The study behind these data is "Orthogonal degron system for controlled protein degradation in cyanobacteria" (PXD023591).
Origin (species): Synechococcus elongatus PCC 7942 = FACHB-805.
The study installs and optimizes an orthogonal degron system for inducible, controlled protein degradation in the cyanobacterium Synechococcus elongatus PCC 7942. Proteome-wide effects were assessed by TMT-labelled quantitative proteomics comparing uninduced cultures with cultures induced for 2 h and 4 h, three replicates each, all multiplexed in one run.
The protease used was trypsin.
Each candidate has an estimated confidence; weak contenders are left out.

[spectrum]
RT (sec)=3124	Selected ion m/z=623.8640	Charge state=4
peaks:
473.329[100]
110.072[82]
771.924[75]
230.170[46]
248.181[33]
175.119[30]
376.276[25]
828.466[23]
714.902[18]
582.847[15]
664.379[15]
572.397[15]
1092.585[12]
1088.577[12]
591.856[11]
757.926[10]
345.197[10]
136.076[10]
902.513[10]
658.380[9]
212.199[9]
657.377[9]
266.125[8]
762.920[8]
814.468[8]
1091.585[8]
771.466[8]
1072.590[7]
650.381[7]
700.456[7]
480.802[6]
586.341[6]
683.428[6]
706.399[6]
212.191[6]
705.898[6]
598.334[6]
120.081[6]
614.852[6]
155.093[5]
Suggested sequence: [TMT6plex]-LMK[TMT6plex]EFGYTNIHQVPK[TMT6plex] (confidence 0.99)
Modifications: a TMT 6/10/11-plex tag on the N-terminus, a TMT 6/10/11-plex tag on K3 and a TMT 6/10/11-plex tag on K15; Elemental formula: C107[13C]12H189N24[15N]3O28S; Error: +1.6 ppm; Matched intensity: 71%; Cleavages seen: 10 of 14; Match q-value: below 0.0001; Protein: Large ribosomal subunit protein uL5 (rplE, Q31L19); Position in protein: 15-29; Taxon: Synechococcus elongatus; Neutral mass: 2491.427 Da; Residues whose order the peaks leave open: L1-E4, F5-G6
Labelled peaks: 473.329 y2; 110.072 imm(H); 771.924 b9++; 230.170 intact tag; 376.276 y1; 828.466 b10++; 714.902 b8++; 582.847 b6++; 664.379 b7++; 572.397 y3; 757.926 y11-H2O++; 136.076 imm(Y); 266.125 HQ internal; 762.920 b9-H2O++; 700.456 y4; 480.802 b4++; 683.428 y4-NH3; 706.399 b14+++; 705.898 b8-H2O++; 598.334 b11+++; 120.081 imm(F)